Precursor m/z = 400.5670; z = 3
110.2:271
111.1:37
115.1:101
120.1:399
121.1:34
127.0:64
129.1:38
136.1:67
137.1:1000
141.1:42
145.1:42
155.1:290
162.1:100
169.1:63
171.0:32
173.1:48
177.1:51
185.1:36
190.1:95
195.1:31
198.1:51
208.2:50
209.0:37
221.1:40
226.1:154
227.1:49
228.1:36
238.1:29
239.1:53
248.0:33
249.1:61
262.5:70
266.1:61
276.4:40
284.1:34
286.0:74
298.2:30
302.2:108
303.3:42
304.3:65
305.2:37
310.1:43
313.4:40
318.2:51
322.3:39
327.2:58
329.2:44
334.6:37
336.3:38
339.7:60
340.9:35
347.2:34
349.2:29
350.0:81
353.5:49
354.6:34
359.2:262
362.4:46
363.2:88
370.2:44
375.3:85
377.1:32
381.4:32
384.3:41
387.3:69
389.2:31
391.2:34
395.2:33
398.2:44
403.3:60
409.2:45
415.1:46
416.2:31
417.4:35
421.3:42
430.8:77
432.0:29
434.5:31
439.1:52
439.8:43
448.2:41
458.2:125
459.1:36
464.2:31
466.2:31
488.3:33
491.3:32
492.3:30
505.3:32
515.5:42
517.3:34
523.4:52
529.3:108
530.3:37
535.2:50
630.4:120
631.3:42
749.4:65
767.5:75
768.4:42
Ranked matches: {"K(+8.01)APQHTAVGFK(+8.01)": "99%"}
Monoisotopic mass: 1198.6793 Da | Precursor error: -0.1 ppm | Protein match: 26S proteasome non-ATPase regulatory subunit 3 (PSMD3, O43242) | Location: 315-325 | Precursor neutral mass: 1198.679 Da
Marked peaks: 137.1: y1-H2O | 120.1: imm(F) | 155.1: y1 | 110.2: imm(H) | 359.2: y3 | 458.2: y4 | 630.4: y6 | 302.2: y2 | 529.3: y5 | 190.1: b2-H2O | 375.3: y7-H2O++ | 767.5: y7 | 208.2: b2 | 631.3: y6 M+1 | 768.4: y7 M+1 | 530.3: y5 M+1 | 459.1: y4 M+1

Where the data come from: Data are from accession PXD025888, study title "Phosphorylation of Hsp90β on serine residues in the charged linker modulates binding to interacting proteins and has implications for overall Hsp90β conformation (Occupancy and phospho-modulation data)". Sample organism: Homo sapiens. MS/MS acquired on Orbitrap Fusion. Low-resolution MS/MS; allow 0.5 m/z on fragment masses.